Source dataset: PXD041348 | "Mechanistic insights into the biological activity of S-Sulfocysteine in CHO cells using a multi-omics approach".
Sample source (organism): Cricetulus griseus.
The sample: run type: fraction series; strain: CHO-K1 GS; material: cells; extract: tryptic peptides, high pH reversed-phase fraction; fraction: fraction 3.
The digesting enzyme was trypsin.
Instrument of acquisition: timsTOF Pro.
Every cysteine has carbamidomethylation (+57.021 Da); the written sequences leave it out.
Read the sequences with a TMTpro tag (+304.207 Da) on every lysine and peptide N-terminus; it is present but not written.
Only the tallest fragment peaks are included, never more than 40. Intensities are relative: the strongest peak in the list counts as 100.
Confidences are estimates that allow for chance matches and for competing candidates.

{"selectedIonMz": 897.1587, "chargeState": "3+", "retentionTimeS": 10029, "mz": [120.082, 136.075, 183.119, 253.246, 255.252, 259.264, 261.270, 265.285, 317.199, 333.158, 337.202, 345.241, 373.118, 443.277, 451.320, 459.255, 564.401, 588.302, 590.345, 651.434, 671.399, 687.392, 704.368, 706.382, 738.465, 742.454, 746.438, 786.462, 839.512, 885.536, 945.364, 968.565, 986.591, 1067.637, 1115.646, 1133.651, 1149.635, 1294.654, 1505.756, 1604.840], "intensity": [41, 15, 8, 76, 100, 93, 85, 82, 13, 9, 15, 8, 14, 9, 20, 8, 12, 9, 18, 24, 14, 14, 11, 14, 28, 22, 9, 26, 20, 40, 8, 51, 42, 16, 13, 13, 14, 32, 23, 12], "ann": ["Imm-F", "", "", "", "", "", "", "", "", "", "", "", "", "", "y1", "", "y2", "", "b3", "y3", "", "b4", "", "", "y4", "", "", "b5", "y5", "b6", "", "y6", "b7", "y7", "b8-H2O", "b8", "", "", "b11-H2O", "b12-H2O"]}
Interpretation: VADPVVTFCETVVETSSLK
How sure: confident
Alternatives: none found
Formula: C107[13C]14H199N23[15N]4O38S; Intensity explained: 38%; Bonds covered: 13 of 18; Taxon: Cricetulus griseus; Neutral mass: 2688.454 Da